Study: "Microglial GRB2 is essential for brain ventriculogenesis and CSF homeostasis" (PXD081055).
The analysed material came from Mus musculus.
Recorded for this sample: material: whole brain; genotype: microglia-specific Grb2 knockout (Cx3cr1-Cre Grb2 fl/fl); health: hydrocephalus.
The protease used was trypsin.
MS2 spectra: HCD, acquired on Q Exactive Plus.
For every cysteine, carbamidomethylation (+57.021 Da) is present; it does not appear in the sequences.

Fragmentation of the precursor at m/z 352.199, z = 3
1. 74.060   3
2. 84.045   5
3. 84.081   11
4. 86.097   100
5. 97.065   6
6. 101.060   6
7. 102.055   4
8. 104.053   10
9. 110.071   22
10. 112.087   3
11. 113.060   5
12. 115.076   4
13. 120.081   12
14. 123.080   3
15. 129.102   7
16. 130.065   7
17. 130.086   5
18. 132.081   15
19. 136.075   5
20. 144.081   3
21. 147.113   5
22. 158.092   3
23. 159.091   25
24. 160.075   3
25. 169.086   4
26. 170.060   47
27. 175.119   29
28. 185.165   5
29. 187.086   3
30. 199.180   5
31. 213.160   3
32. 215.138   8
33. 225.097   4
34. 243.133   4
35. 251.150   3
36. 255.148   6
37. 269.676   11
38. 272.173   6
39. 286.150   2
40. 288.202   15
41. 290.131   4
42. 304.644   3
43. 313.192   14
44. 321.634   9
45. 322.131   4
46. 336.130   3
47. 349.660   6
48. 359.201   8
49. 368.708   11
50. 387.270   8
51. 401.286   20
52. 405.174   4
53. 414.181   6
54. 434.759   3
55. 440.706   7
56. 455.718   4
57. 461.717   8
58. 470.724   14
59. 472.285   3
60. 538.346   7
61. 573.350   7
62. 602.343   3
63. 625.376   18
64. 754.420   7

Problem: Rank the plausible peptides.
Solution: WPLWLSPR
Probability correct: 0.90
Runners-up: WLESHLLR as its M+1 isotope, probability 0.05
Another sequence also explains some of the peaks.

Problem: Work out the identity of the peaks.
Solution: 86.097 [L/I immonium]; 175.119 [y1]; 159.091 [W immonium]; 359.201 [y3]; 754.420 [y6-NH3]; 255.148 [y2-NH3]; 272.173 [y2]; 472.285 [y4]; 434.759 [y7++]; 158.092 [y1-NH3]; 112.087 [R-NH3 immonium]